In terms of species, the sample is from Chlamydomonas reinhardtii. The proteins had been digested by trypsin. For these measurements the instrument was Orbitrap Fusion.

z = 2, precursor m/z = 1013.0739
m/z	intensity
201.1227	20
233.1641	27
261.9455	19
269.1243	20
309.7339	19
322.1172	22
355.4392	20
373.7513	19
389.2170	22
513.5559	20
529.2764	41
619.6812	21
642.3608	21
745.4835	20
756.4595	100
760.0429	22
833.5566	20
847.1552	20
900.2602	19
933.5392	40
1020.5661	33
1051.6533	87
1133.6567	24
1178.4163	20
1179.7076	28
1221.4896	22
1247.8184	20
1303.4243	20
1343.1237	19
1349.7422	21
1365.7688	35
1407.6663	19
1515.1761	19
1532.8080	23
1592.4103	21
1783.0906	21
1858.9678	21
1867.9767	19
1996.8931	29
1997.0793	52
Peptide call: FIQGTIADGAPVVPISAQLK [0.90]
Modified residues: none
Chemical formula: C93H153N23O27
Mass error: +1.3 ppm
Share of listed intensity explained: 33%
Bond coverage: 5 of 19
Source protein: Elongation factor Tu, chloroplastic (CHLRE_02g098450v5, A8I232)
Position in protein: 201-220
Peak assignments:
233.1641,a2
389.2170,b3
529.2764,b5-H2O
642.3608,b6-H2O
756.4595,y7
1051.6533,y10
1179.7076,y12
1365.7688,y14